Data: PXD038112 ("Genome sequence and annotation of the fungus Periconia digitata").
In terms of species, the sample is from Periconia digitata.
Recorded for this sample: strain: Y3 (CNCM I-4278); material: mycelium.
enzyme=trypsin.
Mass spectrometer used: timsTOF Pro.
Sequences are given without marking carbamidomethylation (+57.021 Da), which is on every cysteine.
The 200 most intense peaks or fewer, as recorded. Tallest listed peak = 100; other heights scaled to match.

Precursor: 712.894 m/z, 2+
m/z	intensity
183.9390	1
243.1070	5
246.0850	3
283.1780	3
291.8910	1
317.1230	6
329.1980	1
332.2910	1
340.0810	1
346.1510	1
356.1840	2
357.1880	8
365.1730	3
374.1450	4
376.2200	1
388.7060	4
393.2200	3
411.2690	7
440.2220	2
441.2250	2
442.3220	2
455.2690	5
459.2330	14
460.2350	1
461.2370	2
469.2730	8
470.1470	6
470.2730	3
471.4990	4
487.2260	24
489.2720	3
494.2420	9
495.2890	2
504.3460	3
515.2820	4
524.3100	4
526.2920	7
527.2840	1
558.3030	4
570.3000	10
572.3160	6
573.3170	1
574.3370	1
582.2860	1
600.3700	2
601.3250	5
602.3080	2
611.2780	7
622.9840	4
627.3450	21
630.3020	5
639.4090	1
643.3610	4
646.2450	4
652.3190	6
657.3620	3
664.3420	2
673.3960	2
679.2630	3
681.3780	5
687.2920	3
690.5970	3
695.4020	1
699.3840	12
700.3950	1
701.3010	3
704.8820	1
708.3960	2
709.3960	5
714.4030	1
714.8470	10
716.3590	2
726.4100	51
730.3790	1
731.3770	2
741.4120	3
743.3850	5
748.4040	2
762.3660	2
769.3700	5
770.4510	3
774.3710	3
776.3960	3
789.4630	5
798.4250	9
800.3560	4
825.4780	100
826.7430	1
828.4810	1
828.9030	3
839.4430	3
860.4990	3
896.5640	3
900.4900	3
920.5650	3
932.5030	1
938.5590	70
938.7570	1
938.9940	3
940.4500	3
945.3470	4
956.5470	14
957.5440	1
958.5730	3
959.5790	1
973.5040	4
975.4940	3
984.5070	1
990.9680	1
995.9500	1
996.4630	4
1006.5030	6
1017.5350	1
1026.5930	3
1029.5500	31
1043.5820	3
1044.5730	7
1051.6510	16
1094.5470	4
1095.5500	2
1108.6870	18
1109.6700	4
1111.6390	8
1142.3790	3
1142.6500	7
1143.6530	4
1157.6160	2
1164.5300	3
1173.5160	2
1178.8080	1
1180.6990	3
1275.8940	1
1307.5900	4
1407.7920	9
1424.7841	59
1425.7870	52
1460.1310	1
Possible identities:
1. MGGAGLIVVTAPNPK: very high, 99%
Modified residues: none | Formula: C63H109N17O18S | Calculated mass: 1423.7857 Da | Intensity explained: 55% | Bonds covered: 9 of 14 | Protein: Enoyl reductase (ER) domain-containing protein (PDIGIT_LOCUS5324, A0A9W4XTI4) | Position in protein: 232-246 | Neutral mass: 1423.773 Da | Stretches of unproven order: M1-G3, P12-K15
Ion assignments: [(243.11, "internal GGAG"), (246.09, "b3"), (317.12, "b4"), (346.15, "a5"), (374.15, "b5"), (455.27, "y4"), (459.23, "a6"), (460.24, "a6 isotope"), (487.23, "b6"), (526.29, "y5"), (627.35, "y6"), (681.38, "b8-18"), (699.38, "b8"), (708.40, "y7-18"), (709.40, "y7-17"), (726.41, "y7"), (825.48, "y8"), (920.57, "y9-18"), (938.56, "y9"), (1051.65, "y10"), (1108.69, "y11"), (1424.78, "prec"), (1425.79, "prec isotope")]